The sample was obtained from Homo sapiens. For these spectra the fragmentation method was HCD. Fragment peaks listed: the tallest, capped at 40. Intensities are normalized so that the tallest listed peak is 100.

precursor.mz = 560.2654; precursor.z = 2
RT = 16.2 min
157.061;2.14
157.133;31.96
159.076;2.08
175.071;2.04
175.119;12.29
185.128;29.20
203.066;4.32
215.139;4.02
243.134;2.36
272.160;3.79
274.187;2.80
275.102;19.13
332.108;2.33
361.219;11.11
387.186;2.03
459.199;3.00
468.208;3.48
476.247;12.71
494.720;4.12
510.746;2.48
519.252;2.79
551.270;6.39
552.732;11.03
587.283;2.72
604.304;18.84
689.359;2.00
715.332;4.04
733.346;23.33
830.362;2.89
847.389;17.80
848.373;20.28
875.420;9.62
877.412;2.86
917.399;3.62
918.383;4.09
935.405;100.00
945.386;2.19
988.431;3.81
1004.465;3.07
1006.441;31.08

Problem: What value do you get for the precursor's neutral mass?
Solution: Multiplying (m/z − 1.00728) by 2 gives a neutral mass of 1118.516 Da.

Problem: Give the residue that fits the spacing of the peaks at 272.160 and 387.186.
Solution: The two peaks differ by 115.026; this matches aspartate (D), residue mass 115.027.

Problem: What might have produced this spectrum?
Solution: {"LASDEQDSVR": "99%"}

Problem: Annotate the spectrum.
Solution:
ion	m/z
a2	157.13
internal AS	159.08
internal SD-CO	175.07
y1	175.12
b2	185.13
internal SD	203.07
b3	272.16
y2	274.19
internal SDE	332.11
y3	361.22
b4	387.19
y8-H2O++	459.20
y8++	468.21
y4	476.25
y9-H2O++	494.72
y5-NH3	587.28
y5	604.30
y6-H2O	715.33
y6	733.35
y7-H2O	830.36
y7	848.37
y8-H2O	917.40
y8-NH3	918.38
y8	935.41
y9-H2O	988.43
y9	1006.44

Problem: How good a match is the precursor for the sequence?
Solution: Compared with the calculated m/z (560.2675), the error amounts to -3.7 ppm.

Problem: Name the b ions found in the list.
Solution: b2, b3 and b4.